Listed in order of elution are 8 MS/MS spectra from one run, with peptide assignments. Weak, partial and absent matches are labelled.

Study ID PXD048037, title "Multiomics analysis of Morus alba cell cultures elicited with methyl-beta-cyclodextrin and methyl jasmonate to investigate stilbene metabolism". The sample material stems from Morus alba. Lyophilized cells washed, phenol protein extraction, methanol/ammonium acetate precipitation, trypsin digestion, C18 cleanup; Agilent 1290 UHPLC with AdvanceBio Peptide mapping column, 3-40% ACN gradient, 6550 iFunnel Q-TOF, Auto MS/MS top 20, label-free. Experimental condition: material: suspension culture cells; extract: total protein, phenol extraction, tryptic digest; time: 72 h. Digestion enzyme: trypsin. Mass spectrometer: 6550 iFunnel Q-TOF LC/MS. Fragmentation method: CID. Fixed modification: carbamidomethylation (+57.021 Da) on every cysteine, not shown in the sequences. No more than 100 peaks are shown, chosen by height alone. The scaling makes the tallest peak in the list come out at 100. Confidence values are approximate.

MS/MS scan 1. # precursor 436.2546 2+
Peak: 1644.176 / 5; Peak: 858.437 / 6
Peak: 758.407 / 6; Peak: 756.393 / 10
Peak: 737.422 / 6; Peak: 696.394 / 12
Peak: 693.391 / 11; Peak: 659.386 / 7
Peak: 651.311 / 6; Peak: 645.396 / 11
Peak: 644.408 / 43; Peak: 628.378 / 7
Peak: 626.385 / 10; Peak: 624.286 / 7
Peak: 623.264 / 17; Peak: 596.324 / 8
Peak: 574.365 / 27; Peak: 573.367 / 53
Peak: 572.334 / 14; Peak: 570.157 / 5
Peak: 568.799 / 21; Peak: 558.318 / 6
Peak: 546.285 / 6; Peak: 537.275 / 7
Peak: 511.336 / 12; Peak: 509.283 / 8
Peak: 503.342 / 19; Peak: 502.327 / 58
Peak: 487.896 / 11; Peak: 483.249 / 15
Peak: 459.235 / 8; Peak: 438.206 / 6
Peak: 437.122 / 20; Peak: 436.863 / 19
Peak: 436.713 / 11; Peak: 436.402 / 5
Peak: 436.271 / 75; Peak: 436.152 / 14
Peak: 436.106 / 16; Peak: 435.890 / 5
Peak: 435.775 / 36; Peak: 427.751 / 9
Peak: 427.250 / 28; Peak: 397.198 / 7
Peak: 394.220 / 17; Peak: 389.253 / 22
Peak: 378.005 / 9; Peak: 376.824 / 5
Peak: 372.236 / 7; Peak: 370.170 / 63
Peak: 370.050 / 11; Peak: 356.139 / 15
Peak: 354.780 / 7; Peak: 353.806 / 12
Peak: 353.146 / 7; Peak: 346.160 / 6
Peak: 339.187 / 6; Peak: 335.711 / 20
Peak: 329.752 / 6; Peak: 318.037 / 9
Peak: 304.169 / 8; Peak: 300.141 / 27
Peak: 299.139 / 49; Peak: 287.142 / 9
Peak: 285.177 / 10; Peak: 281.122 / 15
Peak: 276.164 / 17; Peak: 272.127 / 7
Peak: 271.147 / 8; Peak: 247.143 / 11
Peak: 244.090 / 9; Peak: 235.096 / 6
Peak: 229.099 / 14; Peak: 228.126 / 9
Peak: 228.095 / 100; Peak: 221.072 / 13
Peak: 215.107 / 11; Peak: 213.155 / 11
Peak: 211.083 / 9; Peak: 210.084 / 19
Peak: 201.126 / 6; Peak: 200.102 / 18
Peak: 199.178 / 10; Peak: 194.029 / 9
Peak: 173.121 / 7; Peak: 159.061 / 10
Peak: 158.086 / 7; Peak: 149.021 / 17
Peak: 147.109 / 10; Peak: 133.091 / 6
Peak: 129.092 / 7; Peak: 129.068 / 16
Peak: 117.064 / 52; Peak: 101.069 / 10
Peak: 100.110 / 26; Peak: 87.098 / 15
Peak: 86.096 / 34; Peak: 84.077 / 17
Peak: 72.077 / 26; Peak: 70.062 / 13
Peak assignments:
276.16  y2+
389.25  y3+
502.33  y4+
573.37  y5+
644.41  y6+
228.10  b2+
299.14  b3+
370.17  b4+
483.25  b5+
596.32  b6+
626.39  y6-H2O+
210.08  b2-H2O+
281.12  b3-H2O+
353.15  b4-NH3+
200.10  a2+
427.25  parent-H2O++
86.10  imm. L/I
101.07  imm. Q
229.10  b2+ isotope
427.75  parent-H2O++ isotope
Shortlist:
* (+27.99)-AQAALLTR - good, 85%
* something unlisted - speculative, 15%
Theoretical neutral mass: 870.4923 Da; Precursor mass error: +2.7 ppm; Matched intensity: 37%

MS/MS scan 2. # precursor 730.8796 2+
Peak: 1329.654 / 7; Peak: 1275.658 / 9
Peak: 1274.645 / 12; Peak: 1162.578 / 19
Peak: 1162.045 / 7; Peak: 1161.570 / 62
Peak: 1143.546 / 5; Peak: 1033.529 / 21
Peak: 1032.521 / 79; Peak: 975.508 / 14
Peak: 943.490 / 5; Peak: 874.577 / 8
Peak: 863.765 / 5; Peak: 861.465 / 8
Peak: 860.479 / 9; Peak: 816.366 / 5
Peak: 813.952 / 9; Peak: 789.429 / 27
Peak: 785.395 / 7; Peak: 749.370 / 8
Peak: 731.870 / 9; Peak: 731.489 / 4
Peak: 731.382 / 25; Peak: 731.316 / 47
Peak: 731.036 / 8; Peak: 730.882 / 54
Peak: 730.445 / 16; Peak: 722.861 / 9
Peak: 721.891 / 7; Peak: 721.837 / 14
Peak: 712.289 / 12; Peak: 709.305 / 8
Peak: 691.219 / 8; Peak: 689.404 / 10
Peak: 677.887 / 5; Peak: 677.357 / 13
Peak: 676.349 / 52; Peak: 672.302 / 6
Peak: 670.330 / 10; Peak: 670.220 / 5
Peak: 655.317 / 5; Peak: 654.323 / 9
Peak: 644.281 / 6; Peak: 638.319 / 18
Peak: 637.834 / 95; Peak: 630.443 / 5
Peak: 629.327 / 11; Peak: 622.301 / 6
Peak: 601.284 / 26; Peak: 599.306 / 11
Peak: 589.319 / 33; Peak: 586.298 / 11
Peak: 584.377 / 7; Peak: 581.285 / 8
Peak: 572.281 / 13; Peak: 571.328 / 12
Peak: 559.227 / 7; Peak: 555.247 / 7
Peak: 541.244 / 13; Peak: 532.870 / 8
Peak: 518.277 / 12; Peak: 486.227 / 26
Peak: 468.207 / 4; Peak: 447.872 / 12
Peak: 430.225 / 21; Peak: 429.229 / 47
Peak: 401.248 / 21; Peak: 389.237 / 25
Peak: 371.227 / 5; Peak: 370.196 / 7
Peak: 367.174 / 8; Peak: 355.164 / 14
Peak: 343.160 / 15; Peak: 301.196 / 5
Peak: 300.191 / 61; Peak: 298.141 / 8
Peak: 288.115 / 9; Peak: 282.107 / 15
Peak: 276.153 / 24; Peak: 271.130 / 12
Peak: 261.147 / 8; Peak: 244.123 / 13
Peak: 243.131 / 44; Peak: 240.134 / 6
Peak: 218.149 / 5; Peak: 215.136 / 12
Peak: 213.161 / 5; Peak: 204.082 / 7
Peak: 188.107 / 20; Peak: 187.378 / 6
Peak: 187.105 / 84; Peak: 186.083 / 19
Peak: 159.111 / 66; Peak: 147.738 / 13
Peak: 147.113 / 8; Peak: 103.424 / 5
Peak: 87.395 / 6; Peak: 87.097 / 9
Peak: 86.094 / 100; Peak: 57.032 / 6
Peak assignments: -
Shortlist: no reliable match

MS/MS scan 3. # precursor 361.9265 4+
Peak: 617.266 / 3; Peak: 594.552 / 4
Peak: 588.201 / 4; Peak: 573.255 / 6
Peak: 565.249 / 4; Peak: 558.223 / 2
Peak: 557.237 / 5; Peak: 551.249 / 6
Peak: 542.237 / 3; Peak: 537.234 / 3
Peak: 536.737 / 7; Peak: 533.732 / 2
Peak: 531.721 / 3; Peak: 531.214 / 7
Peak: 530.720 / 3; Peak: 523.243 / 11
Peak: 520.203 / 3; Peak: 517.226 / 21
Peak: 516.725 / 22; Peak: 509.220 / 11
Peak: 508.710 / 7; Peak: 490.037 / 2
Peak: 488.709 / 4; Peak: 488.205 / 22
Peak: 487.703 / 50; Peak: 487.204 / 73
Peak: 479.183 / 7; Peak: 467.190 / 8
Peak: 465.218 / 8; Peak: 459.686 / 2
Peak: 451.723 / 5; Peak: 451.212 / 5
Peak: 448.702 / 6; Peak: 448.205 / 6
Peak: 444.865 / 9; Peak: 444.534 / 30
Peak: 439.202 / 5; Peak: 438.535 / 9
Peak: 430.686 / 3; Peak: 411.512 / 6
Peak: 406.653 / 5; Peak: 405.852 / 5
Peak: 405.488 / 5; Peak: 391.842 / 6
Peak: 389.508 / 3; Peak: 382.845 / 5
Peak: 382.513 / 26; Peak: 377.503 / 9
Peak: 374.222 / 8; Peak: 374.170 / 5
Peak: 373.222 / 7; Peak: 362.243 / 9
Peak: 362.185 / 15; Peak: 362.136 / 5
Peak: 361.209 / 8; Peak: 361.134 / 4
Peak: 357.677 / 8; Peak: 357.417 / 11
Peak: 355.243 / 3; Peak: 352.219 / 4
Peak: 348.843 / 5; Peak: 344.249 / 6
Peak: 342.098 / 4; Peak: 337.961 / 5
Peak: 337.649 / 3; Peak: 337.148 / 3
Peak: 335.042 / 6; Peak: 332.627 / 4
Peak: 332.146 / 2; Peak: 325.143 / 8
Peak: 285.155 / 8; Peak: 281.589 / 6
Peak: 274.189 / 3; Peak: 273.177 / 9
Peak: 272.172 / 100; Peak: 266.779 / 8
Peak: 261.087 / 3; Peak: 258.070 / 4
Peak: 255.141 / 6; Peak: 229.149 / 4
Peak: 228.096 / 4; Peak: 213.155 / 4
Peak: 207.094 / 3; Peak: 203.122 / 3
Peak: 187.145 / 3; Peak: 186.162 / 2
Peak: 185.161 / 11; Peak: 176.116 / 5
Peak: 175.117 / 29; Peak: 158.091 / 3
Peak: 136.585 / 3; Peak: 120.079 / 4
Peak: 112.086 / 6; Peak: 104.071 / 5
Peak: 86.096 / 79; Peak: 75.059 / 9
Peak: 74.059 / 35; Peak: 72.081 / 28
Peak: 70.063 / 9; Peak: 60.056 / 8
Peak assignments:
175.12  y1+
272.17  y2+
373.22  y3+
551.25  y9++
158.09  y1-NH3+
255.14  y2-NH3+
542.24  y9-H2O++
357.42  parent-H2O++++
537.23  internal MELY
70.06  imm. P
72.08  imm. V
74.06  imm. T
86.10  imm. L/I
112.09  imm. R-NH3
273.18  y2+ isotope
Shortlist:
* IVMELYADVTPR with a calcium ion in place of two protons (+37.947 Da); the site is not settled - speculative, 35%
* something unlisted - fair, 65%

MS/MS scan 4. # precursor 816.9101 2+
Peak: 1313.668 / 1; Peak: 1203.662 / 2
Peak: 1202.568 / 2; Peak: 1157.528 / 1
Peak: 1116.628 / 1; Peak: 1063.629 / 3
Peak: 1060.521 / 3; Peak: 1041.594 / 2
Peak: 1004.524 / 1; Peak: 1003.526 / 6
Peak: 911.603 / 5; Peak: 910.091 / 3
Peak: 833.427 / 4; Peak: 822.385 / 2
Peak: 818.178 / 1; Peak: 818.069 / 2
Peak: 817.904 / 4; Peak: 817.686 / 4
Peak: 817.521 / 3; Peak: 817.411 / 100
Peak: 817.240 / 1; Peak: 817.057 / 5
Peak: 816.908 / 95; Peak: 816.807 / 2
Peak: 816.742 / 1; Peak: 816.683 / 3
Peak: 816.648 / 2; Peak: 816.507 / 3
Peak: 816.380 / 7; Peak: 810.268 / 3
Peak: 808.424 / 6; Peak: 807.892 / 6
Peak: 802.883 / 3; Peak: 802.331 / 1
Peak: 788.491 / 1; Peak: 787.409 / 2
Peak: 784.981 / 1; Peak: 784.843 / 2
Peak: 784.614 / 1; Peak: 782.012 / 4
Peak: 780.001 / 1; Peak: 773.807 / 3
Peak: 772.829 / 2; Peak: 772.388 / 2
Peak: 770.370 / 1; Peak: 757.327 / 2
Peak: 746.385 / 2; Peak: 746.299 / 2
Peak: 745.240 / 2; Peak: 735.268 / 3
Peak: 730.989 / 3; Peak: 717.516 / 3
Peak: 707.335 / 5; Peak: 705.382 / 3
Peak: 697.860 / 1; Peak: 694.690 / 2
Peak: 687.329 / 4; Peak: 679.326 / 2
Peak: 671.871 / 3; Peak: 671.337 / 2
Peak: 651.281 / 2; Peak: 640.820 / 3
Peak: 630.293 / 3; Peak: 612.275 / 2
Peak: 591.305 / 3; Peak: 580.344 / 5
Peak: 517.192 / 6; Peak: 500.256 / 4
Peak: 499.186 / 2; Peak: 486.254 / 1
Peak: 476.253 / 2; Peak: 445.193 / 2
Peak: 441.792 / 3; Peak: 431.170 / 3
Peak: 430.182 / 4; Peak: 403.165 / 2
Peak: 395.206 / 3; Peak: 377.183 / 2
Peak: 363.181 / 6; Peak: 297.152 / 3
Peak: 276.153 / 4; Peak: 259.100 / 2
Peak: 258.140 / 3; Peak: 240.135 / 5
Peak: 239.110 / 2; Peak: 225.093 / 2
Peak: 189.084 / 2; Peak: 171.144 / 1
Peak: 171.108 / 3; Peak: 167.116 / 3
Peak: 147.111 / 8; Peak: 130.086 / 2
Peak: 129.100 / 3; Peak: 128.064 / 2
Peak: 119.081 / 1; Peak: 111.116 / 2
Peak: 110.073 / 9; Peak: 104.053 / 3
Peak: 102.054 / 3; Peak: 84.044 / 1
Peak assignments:
147.11  y1+
276.15  y2+
363.18  y3+
591.31  y5+
833.43  y7+
1003.53  y9+
1116.63  y10+
1203.66  y11+
517.19  b4+
630.29  b5+
1157.53  b10+
679.33  b12++
130.09  y1-NH3+
258.14  y2-H2O+
499.19  b4-H2O+
612.28  b5-H2O+
807.89  parent-H2O++
816.91  parent++
445.19  internal DLSE
84.04  imm. E-H2O
102.05  imm. E
110.07  imm. H
817.41  parent++ isotope
1004.52  y9+ isotope
Shortlist:
* (+27.99)-YTHSLGLELDLSEK - fair, 65%
* YT(+27.99)HSLGLELDLSEK - speculative, 20%
The site of the modification is ambiguous.

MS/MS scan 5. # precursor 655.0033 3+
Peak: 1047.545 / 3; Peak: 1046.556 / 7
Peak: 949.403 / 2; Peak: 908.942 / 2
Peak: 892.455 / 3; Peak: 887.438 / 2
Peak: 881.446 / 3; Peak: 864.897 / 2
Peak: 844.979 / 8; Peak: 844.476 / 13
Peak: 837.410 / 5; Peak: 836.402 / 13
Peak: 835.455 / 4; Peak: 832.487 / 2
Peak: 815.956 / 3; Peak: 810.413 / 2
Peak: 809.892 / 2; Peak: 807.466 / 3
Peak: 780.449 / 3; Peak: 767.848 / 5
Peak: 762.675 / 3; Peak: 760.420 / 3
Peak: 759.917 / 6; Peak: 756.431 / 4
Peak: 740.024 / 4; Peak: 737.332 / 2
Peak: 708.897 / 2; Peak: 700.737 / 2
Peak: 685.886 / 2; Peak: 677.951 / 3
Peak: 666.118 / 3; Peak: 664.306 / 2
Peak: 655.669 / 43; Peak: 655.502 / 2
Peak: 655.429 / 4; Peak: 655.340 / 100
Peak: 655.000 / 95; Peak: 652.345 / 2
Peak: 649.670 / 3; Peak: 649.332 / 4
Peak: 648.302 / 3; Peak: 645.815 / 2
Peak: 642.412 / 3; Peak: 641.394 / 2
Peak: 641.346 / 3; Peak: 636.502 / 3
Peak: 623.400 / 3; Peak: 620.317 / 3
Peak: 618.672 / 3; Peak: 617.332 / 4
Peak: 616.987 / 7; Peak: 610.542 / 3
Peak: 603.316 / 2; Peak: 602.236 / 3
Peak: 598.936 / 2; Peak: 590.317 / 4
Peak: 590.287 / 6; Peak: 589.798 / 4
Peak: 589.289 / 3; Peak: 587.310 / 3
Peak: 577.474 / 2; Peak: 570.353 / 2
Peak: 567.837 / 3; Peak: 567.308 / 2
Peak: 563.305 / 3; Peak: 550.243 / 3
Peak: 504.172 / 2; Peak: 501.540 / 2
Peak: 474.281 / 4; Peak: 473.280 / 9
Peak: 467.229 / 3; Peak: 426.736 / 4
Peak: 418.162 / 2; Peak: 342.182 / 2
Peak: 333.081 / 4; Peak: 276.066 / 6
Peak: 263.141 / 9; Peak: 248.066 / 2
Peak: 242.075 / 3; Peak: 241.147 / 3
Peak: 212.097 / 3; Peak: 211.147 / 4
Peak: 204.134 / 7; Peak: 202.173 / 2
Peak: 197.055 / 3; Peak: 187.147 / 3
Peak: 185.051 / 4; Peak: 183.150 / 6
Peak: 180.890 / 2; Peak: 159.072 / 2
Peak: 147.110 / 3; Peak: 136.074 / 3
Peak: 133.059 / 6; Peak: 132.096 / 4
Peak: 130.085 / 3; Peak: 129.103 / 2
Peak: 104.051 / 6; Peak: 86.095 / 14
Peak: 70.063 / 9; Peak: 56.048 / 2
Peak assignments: -
Shortlist: no confident match

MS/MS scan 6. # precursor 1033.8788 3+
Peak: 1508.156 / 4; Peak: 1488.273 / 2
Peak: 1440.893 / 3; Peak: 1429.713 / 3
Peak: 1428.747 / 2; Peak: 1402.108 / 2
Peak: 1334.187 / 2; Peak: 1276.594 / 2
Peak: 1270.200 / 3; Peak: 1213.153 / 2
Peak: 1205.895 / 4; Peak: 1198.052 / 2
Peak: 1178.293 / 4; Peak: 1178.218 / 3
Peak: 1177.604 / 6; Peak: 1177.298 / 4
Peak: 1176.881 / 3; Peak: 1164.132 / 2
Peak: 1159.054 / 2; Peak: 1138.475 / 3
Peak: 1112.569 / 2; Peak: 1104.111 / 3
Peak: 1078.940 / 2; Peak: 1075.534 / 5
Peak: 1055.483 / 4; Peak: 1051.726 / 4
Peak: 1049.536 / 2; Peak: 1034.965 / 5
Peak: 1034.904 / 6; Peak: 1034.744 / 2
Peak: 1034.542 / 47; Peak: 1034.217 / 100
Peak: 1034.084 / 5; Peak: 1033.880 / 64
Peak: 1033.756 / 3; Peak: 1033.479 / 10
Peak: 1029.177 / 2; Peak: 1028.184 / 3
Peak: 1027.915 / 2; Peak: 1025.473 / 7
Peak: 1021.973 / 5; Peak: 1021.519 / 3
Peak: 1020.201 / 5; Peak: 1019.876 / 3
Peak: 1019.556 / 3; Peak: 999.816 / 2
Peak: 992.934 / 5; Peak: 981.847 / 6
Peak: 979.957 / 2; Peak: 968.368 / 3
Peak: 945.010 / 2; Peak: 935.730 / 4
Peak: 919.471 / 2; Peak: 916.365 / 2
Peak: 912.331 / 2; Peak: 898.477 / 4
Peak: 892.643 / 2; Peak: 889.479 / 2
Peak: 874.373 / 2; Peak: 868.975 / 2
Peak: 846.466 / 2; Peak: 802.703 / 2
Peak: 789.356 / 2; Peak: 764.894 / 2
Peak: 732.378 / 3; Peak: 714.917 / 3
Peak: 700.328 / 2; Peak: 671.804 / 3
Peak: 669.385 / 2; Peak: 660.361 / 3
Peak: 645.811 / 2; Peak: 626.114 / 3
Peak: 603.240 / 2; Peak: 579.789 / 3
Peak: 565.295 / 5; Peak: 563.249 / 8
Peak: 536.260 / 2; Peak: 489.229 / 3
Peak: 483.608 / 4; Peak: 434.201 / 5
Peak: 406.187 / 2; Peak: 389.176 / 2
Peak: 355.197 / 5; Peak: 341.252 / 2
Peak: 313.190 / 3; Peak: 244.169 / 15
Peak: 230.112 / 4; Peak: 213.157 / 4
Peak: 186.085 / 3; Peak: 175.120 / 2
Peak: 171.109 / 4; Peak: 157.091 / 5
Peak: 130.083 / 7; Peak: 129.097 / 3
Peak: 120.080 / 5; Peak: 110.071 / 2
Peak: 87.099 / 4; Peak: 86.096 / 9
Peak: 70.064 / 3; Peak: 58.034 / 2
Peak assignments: -
Shortlist: not identified

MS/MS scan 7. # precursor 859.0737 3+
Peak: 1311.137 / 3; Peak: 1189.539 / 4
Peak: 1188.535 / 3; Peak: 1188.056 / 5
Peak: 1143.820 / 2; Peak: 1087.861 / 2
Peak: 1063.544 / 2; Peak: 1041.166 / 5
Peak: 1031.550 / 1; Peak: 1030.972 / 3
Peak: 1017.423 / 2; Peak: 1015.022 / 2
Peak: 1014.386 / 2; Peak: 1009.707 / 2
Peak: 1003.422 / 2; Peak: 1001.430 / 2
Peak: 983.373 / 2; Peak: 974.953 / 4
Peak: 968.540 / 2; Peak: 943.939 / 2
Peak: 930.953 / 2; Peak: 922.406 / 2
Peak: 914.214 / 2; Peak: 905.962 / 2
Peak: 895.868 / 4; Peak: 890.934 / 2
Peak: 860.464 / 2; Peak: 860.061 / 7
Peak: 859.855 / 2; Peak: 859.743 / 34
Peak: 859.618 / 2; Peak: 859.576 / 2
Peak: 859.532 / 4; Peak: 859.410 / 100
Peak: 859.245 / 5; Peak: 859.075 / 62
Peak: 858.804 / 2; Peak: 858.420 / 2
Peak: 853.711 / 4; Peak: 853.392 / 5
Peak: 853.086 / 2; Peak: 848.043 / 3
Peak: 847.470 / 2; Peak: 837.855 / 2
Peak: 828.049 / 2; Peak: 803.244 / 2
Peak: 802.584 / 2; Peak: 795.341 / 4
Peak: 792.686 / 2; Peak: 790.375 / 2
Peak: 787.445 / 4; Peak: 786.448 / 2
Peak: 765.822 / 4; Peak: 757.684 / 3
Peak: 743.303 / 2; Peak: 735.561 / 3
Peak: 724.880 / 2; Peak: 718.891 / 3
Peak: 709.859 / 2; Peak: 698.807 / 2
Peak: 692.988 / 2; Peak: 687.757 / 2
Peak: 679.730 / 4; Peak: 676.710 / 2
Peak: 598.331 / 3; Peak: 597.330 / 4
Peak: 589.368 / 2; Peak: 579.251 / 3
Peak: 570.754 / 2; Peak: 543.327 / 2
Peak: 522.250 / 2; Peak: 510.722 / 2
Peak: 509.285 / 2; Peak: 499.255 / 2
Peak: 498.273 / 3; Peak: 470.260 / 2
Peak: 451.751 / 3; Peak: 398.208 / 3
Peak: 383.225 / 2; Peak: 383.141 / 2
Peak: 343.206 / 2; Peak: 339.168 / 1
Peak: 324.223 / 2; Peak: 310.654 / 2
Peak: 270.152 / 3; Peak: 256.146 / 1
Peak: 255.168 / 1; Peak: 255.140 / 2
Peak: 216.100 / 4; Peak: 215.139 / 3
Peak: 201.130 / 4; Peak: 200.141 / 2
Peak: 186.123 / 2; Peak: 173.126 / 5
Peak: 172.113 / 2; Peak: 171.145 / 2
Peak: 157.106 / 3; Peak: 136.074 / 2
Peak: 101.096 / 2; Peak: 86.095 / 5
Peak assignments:
343.21  y3+
543.33  y5+
787.45  y7+
795.34  y13++
1030.97  y17++
1188.06  y20++
398.21  b4-H2O+
968.54  b9-H2O+
173.13  a2+
853.09  parent-H2O+++
853.39  parent-NH3+++
859.08  parent+++
86.10  imm. L/I
859.41  parent+++ isotope
Shortlist:
* SLSQVLNLMDQFMENPFLSAPR, carrying a calcium ion in place of two protons (+37.947 Da) at an undetermined site - speculative, 30%
* something unlisted - fair, 70%

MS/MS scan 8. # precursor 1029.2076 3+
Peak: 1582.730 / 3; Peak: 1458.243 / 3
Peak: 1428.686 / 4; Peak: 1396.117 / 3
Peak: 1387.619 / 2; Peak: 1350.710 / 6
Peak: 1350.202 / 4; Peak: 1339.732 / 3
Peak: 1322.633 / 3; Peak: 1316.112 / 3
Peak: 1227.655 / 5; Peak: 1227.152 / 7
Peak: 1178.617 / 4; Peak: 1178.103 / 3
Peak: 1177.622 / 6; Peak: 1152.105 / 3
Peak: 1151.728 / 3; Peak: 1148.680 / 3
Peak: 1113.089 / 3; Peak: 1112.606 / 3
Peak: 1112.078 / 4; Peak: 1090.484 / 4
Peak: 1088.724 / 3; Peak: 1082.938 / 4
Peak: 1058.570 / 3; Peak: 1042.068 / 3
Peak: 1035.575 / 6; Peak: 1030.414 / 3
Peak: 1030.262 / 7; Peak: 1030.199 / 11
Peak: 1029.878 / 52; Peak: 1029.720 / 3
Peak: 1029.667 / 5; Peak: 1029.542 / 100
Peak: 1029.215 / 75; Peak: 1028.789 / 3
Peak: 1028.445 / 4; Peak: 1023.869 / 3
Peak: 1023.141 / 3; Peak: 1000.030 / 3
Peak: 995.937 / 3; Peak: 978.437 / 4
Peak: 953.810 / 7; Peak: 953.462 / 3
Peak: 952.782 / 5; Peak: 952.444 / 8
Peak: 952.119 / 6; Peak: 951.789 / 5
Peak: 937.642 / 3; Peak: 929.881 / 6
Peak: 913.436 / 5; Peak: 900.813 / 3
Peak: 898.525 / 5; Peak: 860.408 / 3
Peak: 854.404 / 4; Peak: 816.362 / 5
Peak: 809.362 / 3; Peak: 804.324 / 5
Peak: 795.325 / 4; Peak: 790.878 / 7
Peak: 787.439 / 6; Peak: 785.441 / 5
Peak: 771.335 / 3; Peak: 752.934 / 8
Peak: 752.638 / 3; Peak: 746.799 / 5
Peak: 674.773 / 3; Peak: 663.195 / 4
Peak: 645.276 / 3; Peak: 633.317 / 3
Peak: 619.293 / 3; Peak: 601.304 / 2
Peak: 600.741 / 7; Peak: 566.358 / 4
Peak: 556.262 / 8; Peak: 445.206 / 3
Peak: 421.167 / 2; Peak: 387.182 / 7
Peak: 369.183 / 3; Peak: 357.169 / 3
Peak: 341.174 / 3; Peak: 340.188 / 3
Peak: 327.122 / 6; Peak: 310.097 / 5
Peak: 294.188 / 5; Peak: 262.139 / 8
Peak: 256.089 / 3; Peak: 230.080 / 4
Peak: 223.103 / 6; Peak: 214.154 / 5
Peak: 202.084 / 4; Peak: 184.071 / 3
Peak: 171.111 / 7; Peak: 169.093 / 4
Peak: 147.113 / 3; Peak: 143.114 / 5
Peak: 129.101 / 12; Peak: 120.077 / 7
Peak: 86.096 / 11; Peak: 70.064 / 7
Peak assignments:
147.11  y1+
262.14  y2+
785.44  y7+
898.53  y8+
1035.58  y9+
1148.68  y10+
1112.08  y20++
1177.62  y21++
1227.15  y22++
1350.20  y24++
1458.24  y26++
171.11  b2+
387.18  b4+
633.32  b6+
1582.73  b15+
129.10  y1-H2O+
223.10  y4-NH3++
369.18  b4-H2O+
310.10  internal AD(+21.98)T
340.19  internal EPL
70.06  imm. P
86.10  imm. L/I
120.08  imm. F
1227.66  y22++ isotope
1350.71  y24++ isotope
Shortlist:
* GISEFVVMAADTEPLEILLHLPLLAEDK, carrying a sodium ion in place of a proton (+21.982 Da) at an undetermined site - tentative, 40%
* something unlisted - tentative, 60%